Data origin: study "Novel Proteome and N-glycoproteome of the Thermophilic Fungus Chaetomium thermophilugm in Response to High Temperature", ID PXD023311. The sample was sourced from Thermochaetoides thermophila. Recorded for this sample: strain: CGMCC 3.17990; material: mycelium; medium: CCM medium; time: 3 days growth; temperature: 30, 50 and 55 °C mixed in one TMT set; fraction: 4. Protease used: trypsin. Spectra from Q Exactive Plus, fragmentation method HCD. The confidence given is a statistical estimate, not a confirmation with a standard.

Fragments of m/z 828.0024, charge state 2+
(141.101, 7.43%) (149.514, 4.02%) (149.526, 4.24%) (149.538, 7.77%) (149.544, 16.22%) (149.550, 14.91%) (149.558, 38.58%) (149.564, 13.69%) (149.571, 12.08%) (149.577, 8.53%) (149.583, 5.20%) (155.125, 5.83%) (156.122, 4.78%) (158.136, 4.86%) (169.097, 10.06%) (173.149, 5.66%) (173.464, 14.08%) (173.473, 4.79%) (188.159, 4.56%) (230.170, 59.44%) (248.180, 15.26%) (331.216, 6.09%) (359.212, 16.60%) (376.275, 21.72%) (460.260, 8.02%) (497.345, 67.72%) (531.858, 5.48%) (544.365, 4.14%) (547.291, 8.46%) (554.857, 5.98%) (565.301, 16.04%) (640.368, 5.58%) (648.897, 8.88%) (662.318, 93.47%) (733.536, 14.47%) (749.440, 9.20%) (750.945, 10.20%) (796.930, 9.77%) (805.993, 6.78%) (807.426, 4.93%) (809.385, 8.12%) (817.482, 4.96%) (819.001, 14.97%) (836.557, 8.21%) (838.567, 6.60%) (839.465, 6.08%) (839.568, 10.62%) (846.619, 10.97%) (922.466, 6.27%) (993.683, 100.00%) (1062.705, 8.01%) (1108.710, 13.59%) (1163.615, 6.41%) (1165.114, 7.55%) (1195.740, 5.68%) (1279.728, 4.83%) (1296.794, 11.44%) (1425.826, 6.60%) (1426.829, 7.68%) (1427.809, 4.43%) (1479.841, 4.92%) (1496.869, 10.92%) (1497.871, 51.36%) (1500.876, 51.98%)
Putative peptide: (tmt)-ETSN(deam)FIK(tmt)K(tmt) - 99%
Formula: C67[13C]12H130N13[15N]3O21
Error: -0.5 ppm
Matched intensity: 51%
Backbone bonds with an ion: 7 of 7
Annotation:
whole tag: 230.170
a(1): 331.216
b(1): 359.212
y(1): 376.275
b(2): 460.260
y(4)(2+): 497.345
b(3): 547.291
y(5)(2+): 554.857
b(7)(2+): 640.368
y(7)(2+): 648.897
b(4): 662.318
y(2): 733.536
b(5): 809.385
p-H2O(2+): 819.001
y(3): 846.619
b(6): 922.466
y(4): 993.683
y(5): 1108.710
y(6): 1195.740
b(7): 1279.728
y(7): 1296.794